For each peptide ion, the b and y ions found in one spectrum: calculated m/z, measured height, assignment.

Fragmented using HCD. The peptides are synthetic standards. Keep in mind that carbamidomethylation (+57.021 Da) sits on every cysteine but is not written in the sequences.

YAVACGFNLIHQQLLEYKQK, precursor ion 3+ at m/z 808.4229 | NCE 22
147.1128	2	y1
235.1077	100	b2
275.1714	4	y2
334.1761	64	b3
403.2664	3	y3
405.2133	29	b4
565.2439	13	b5
566.3297	5	y4
589.3324	2	y9²⁺
622.2654	3	b6
623.8055	1	b11²⁺
657.8619	8	y10²⁺
687.8348	1	b12²⁺
695.3723	3	y5
714.4039	6	y11²⁺
751.8641	2	b13²⁺
769.3338	3	b7
770.9459	3	y12²⁺
827.9674	11	y13²⁺
864.9481	1	b15²⁺
883.3767	1	b8
901.5016	9	y14²⁺
921.5404	4	y7
929.4694	1	b16²⁺
930.0123	54	y15²⁺
996.4608	1	b9
1010.0276	67	y16²⁺
1045.5463	93	y17²⁺
1095.0804	33	y18²⁺
1109.5448	1	b10
1130.5990	5	y19²⁺
1139.0779	1	b19²⁺
1177.6576	1	y9
1246.6038	1	b11
1314.7164	1	y10

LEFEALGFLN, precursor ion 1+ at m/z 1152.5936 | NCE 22
450.2347	3	y4
519.2449	3	b4
563.3188	24	y5
590.2820	20	b5
634.3559	13	y6
703.3661	38	b6
760.3876	28	b7
763.3985	2	y7
907.4560	100	b8
910.4669	6	y8
1020.5400	62	b9

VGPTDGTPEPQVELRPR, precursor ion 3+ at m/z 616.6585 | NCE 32
157.0972	5	b2
175.1190	24	y1
254.1499	2	b3
271.1821	3	y4²⁺
272.1717	4	y2
355.1976	2	b4
497.7932	41	y8²⁺
541.3569	5	y4
562.3146	3	y9²⁺
610.8409	100	y10²⁺
661.3647	13	y11²⁺
689.8755	73	y12²⁺
747.3890	60	y13²⁺
788.9019	9	b15²⁺
797.9128	55	y14²⁺
837.4283	4	b16²⁺
846.4392	11	y15²⁺
874.9500	18	y16²⁺
994.5792	6	y8
1220.6746	2	y10

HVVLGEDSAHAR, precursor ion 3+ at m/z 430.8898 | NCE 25
175.1190	15	y1
192.1111	36	y3²⁺
227.6297	20	y4²⁺
237.1346	100	b2
246.1561	31	y2
271.1457	71	y5²⁺
328.6592	44	y6²⁺
336.2030	31	b3
383.2150	68	y3
393.1805	7	y7²⁺
419.2087	8	b8²⁺
421.6912	42	y8²⁺
449.2871	29	b4
454.2521	47	y4
478.2332	67	y9²⁺
506.3085	37	b5
523.2567	8	b10²⁺
527.7675	89	y10²⁺
541.2841	42	y5
577.3016	13	y11²⁺
635.3511	28	b6
656.3110	50	y6
750.3781	34	b7
785.3536	8	y7
837.4101	10	b8
842.3751	90	y8
908.4472	5	b9
955.4592	27	y9